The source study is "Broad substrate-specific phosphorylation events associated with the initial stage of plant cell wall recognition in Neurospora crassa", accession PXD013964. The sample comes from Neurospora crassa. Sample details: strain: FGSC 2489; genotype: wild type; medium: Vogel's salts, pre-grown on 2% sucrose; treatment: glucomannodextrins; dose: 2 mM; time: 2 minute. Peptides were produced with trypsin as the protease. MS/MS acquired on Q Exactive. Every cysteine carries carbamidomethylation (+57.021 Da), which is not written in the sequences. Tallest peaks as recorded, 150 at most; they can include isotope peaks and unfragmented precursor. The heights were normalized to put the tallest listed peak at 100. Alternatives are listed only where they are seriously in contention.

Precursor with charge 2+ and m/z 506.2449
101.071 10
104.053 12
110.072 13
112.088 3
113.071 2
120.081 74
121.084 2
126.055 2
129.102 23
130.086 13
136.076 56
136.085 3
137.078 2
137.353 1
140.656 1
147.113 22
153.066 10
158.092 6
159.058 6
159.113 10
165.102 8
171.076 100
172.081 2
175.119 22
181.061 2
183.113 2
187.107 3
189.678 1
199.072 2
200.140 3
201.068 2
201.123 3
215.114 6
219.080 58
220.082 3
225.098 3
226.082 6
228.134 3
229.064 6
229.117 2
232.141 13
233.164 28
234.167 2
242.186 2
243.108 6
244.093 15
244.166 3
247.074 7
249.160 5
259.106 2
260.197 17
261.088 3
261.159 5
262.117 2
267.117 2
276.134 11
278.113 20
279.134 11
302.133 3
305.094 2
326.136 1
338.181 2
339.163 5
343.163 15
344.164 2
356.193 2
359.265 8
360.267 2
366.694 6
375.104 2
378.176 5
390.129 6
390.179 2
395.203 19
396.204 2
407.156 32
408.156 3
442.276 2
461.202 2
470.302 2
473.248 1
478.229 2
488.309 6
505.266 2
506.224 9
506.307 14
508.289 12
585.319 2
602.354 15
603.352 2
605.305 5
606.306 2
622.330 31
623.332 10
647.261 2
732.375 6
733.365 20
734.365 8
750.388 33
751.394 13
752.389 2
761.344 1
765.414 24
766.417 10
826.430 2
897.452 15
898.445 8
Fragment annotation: 147.11 y1 +K; 260.20 y2 +L; 359.27 y3 +V; 488.31 y4 +E; 602.35 y5 +N; 765.41 y6 +Y; 247.07 b2 +DM; 129.10 y1-H2O; 130.09 y1-NH3; 242.19 y2-H2O; 470.30 y4-H2O; 585.32 y5-NH3; 229.06 b2-H2O; 219.08 a2; 343.16 internal NEV; 407.16 internal YNE; 506.22 internal YNEV; 104.05 immonium M; 136.08 immonium Y; 137.08 immonium Y 13C; 220.08 a2 13C; 344.16 internal NEV 13C; 360.27 y3 13C; 408.16 internal YNE 13C; 603.35 y5 13C; 766.42 y6 13C
Leading candidate: DMYNEVLK
Reliability: 0.99
Calculated mass: 1010.4743 Da
Precursor mass error: +1.0 ppm
Matched intensity: 34%
Taxon: Neurospora crassa
Order not shown by the fragments: D1-M2